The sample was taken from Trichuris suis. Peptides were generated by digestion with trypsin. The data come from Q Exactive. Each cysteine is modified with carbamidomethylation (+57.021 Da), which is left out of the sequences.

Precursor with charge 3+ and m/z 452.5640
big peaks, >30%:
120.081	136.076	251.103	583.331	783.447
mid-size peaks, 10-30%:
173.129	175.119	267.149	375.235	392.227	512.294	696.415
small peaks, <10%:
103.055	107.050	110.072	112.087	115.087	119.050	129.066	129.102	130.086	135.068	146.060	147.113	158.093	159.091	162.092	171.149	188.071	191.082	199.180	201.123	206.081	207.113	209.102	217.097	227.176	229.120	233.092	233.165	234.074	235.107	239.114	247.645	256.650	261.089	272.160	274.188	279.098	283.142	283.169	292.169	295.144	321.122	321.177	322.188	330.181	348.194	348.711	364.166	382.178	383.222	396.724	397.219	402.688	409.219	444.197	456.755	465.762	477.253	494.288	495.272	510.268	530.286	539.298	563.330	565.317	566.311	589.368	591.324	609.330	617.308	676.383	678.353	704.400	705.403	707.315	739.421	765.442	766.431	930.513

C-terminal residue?
Arginine, written R.

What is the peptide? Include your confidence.
* DYFFSLAHTVR, probability 0.99

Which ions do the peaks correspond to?
175.119: y1+; 274.188: y2+; 375.235: y3+; 512.294: y4+; 256.650: y4++; 583.331: y5+; 292.169: y5++; 696.415: y6+; 348.711: y6++; 783.447: y7+; 392.227: y7++; 930.513: y8+; 465.762: y8++; 539.298: y9++; 279.098: b2+; 158.093: y1-NH3+; 494.288: y4-H2O+; 495.272: y4-NH3+; 247.645: y4-H2O++; 565.317: y5-H2O+; 765.442: y7-H2O+; 383.222: y7-H2O++; 456.755: y8-H2O++; 530.286: y9-H2O++; 261.089: b2-H2O+; 251.103: a2+; 173.129: internal SL-CO; 201.123: internal SL; 207.113: internal FS-CO; 209.102: internal AH; 217.097: internal FS-H2O; 235.107: internal FS; 239.114: internal HT; 267.149: internal FF-CO; 272.160: internal SLA; 295.144: internal FF; 322.188: internal LAH; 330.181: internal FSL-H2O; 348.194: internal FSL; 364.166: internal FFS-H2O; 382.178: internal FFS; 409.219: internal SLAH; 110.072: immonium H; 112.087: immonium R-NH3; 120.081: immonium F; 136.076: immonium Y

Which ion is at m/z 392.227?
m/z 392.227, ion y7++, the last 7 residues (SLAHTVR), charge 2+.

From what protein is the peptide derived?
Alpha-1,4 glucan phosphorylase (M514_10296, A0A085NIT5), residues 417 to 427; the same sequence is also encoded elsewhere (other genes: 1).